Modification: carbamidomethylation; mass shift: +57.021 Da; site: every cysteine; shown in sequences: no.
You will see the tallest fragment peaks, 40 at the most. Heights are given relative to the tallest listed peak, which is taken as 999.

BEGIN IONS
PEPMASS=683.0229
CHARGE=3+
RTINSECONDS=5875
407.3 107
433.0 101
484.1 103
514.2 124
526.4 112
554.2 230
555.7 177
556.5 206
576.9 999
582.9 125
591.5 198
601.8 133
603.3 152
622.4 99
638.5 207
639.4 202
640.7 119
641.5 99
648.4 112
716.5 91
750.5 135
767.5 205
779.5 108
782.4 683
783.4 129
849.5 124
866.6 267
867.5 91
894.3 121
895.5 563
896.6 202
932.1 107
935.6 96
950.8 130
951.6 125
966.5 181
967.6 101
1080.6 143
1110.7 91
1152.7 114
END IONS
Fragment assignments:
y3	407.3
b5	526.4
y4	554.2
b12²⁺	576.9
y10²⁺	591.5
b6-NH3	622.4
y11²⁺	640.7
b8	767.5
y6	782.4
y6+i	783.4
b9	866.6
b9+i	867.5
y7	895.5
y7+i	896.6
y17²⁺	932.1
y8	966.5
y9	1080.6
b12	1152.7
Proposed sequence: IALNNIGAVTNALDLM[Oxidation]MEK
Conf.: leaning, 80%
Also possible: IALNNIGAVTNALDLMM[Oxidation]EK (doubtful, 20%)
Positional isomers that this scan does not fully resolve.
Source protein: Pyruvate dehydrogenase (Lipoamide) e1-beta chain (pdhB, Q601D8) | Protein's organism: Mesomycoplasma hyopneumoniae

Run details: The study covers Mesomycoplasma hyopneumoniae 232 and Mycoplasma feriruminatoris. Sample details: strain: 232; material: cells; medium: Hayflick medium without glucose with 0.5% sodium pyruvate; time: 48 h growth. The digest was prepared with trypsin. Tandem mass spectra were obtained on LTQ Orbitrap Velos by means of CID fragmentation. The fragment scans are low resolution (about ±0.5 m/z).